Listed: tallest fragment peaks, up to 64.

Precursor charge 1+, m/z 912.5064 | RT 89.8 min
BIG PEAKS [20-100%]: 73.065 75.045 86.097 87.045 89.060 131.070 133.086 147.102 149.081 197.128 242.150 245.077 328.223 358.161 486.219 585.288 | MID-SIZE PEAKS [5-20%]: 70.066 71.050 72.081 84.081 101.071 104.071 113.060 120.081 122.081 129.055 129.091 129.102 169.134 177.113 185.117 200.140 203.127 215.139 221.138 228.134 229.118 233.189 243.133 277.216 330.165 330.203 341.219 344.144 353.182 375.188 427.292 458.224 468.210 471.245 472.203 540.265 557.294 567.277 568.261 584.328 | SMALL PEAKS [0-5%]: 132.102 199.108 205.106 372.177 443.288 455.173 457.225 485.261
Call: DEIQVPVL
Reliability: high
Close rivals: none found
PTMs: none
Share of listed intensity explained: 35%
Cleavages seen: 5 of 7
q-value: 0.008
Neutral mass: 911.499 Da
Assigned peaks:
486.22  b4
358.16  b3
328.22  y3
585.29  b5
86.10  immonium L/I
245.08  b2
427.29  y4
72.08  immonium V
70.07  immonium P
557.29  a5
101.07  immonium Q
567.28  b5-H2O
330.17  a3
568.26  b5-NH3
341.22  int. IQV
468.21  b4-H2O
458.22  a4
132.10  y1

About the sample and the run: Derived from Homo sapiens. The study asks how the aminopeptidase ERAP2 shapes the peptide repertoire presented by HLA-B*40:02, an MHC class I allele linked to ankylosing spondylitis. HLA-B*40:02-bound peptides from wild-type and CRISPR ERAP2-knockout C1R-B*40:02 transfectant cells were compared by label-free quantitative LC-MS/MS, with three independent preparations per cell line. The sample: strain: HMy2.C1R transfected with HLA-B*40:02; material: B lymphoblastoid cells; extract: HLA class I-bound peptides (W6/32 immunoaffinity, acid elution). The peptides were analyzed without enzymatic digestion. MS2 spectra: HCD, acquired on Q Exactive.